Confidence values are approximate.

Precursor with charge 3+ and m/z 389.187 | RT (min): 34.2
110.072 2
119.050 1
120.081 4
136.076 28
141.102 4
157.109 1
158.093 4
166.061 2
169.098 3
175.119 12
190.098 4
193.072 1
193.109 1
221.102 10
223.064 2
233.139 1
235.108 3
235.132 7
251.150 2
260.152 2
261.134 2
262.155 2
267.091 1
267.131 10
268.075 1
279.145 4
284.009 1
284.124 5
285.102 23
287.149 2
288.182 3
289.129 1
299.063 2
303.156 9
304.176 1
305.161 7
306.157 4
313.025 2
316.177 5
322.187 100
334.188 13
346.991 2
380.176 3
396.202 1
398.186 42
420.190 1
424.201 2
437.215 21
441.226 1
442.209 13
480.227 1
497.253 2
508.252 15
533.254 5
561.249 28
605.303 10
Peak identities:
m/z 175.119: y1
m/z 322.187: y2
m/z 437.215: y3
m/z 508.252: y4
m/z 605.303: y5
m/z 303.156: y5^2
m/z 441.226: y7^2
m/z 285.102: b2
m/z 398.186: b3
m/z 561.249: b4
m/z 157.109: y1-H2O
m/z 158.093: y1-NH3
m/z 304.176: y2-H2O
m/z 305.161: y2-NH3
m/z 420.190: y3-NH3
m/z 221.102: b2-CH4SO
m/z 267.091: b2-H2O
m/z 334.188: b3-CH4SO
m/z 380.176: b3-H2O
m/z 497.253: b4-CH4SO
m/z 533.254: a4
m/z 141.102: int. PA-CO
m/z 169.098: int. PA
m/z 251.150: int. HL
m/z 284.124: int. PAD
m/z 110.072: imm. H
m/z 120.081: imm. F
m/z 136.076: imm. Y
Interpretation: M[Oxidation]HLYPADFR
How sure: confident, 99%
PTMs: oxidation on M1 | Chemical formula: C53H76N14O14S | Theoretical neutral mass: 1164.5386 Da | Explained intensity: 81% | Taxon: Homo sapiens | Residues the ladder does not order: M1-H2

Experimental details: The sample was prepared from Homo sapiens. Proteolytic enzyme: trypsin. Which fragmentation method? HCD.